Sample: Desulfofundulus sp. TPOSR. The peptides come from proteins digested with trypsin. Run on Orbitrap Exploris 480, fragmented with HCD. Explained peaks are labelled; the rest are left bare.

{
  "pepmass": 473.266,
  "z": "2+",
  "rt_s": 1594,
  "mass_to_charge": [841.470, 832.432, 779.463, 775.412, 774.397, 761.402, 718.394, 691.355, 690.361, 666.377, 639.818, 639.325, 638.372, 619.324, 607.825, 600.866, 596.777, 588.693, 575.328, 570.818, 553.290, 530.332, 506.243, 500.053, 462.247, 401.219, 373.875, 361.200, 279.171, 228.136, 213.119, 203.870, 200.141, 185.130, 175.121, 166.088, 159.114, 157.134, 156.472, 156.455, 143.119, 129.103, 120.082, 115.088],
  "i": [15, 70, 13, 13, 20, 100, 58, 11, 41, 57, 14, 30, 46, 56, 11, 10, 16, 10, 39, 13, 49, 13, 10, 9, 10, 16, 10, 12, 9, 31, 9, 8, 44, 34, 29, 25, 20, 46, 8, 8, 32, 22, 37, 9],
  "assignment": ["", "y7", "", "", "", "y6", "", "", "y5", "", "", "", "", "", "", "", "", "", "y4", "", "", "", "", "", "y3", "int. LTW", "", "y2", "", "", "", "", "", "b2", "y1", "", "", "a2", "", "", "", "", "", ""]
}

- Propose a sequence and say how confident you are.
  LAADLTWR (firm)

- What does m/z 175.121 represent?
  The m/z 175.121 peak is y1, meaning the last residue (R), charge 1+.